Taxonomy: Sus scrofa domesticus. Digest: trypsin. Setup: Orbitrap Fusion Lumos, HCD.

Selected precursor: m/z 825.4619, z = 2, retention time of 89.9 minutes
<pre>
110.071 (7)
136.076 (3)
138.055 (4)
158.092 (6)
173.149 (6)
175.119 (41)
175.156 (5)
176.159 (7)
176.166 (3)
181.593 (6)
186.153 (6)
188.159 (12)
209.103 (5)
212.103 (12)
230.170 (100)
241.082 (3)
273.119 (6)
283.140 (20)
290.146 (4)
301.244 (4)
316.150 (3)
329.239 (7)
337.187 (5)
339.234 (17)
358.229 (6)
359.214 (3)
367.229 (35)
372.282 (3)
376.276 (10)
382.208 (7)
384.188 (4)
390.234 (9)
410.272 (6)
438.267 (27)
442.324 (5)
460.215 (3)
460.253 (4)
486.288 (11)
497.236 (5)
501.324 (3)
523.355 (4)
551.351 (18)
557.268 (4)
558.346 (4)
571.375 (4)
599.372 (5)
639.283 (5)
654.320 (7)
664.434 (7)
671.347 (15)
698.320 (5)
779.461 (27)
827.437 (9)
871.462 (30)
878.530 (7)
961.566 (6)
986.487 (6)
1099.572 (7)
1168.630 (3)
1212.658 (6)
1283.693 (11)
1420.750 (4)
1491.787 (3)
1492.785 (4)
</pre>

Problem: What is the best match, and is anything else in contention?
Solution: {"(+229.16)-HALLDVTPNAVDR": 0.99}

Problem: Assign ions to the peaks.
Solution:
| m/z | ion |
|---|---|
| 230.170 | tag ion |
| 175.119 | y1 |
| 367.229 | b1 |
| 871.462 | y8 |
| 779.461 | b5 |
| 438.267 | b2 |
| 283.140 | PNA internal |
| 551.351 | b3 |
| 339.234 | a1 |
| 671.347 | y6 |
| 212.103 | PN internal |
| 1283.693 | y12 |
| 654.320 | y6-NH3 |
| 664.434 | b4 |
| 382.208 | PNAV internal |
| 878.530 | b6 |
| 110.071 | Imm-H |
| 1099.572 | y10 |
| 158.092 | y1-NH3 |
| 1212.658 | y11 |
| 410.272 | a2 |
| 273.119 | y2-NH3 |
| 961.566 | b7-H2O |
| 986.487 | y9 |
| 497.236 | PNAVD internal |
| 290.146 | y2 |
| 523.355 | a3 |
| 384.188 | TPNA internal |
| 557.268 | y5-NH3 |
| 460.253 | y4 |
| 316.150 | DVT internal |

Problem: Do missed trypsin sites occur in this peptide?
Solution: It has none.

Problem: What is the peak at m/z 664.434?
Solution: mz=664.434; ion=b4; description=the first 4 residues (HALL), charge 1+

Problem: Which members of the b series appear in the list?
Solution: b1, b2, b3, b4, b5 and b6.